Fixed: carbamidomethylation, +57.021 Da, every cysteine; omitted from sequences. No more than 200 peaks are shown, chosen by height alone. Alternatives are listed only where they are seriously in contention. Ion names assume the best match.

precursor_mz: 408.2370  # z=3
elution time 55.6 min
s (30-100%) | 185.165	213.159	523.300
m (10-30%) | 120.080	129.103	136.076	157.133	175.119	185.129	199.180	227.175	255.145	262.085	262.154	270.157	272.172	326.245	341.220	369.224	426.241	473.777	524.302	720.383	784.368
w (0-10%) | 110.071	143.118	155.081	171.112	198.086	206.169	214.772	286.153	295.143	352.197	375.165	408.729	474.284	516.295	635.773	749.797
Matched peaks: 155.08 = internal-PG, 175.12 = y1, 185.17 = a2, 199.18 = internal-LL-CO, 213.16 = b2, 227.18 = internal-LL, 255.15 = y2-NH3, 262.09 = internal-NM(ox), 262.15 = y5^2, 272.17 = y2, 326.25 = b3, 341.22 = internal-LLN, 352.20 = y3-NH3, 369.22 = y3, 426.24 = y4, 523.30 = y5, 524.30 = y5+i, 720.38 = y7-CH4SO, 784.37 = y7
Candidate peptides:
1. LVLLNM(ox)PGPPR | almost certain
PTMs: oxidation on M6
Error: -1.0 ppm
Backbone bonds with an ion: 8 of 10
Residues the ladder does not order: L1-V2, N5-M6

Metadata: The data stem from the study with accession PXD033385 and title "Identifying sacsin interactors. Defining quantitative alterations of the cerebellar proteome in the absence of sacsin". The study covers Homo sapiens and Mus musculus. The sample: strain: C57BL/6; material: cerebellum; genotype: Sacs knockout; extract: whole tissue lysate (8 M urea); method: Orbitrap Exploris 480. Protease for the digest: trypsin. Spectra were acquired by HCD fragmentation.